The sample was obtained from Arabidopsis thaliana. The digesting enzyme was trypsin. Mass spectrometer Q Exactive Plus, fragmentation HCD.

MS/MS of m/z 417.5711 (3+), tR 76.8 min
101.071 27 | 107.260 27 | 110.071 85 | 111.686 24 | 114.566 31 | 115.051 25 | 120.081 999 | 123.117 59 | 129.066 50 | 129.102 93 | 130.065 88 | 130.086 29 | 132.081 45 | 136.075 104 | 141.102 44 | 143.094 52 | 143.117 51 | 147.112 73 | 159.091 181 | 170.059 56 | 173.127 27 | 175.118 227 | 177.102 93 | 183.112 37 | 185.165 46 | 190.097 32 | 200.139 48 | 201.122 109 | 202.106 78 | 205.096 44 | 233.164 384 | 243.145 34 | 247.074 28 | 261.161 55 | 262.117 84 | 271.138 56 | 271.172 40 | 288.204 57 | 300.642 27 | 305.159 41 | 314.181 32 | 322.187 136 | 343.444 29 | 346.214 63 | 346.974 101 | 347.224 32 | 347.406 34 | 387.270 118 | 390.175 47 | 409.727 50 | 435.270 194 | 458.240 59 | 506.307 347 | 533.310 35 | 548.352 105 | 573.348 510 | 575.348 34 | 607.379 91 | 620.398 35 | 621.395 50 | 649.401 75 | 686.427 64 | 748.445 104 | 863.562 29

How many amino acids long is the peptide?
Its length is 10 residues.

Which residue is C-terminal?
R, that is, arginine.

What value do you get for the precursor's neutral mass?
The neutral mass is 1249.691 Da, from (m/z − 1.00728) × 3.

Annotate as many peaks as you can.
| m/z | ion |
|---|---|
| 175.118 | y1 +R |
| 322.187 | y2 +F |
| 435.270 | y3 +L |
| 506.307 | y4 +A |
| 748.445 | y5 +K[GG] |
| 129.066 | b2 +AG |
| 390.175 | b4 +FN |
| 305.159 | y2-NH3 |
| 101.071 | a2 |
| 120.081 | imm F |

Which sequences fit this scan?
AGFNIK[GG]ALFR [99%]

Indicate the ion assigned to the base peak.
At m/z 120.081 the ion is imm F, which denotes the immonium ion of phenylalanine.

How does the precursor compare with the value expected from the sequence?
The deviation from the calculated m/z of 417.5717 is -1.3 ppm.

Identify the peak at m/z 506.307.
The annotation at m/z 506.307 is y4, which stands for the last 4 residues (ALFR), charge 1+.

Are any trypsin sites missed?
No site was missed.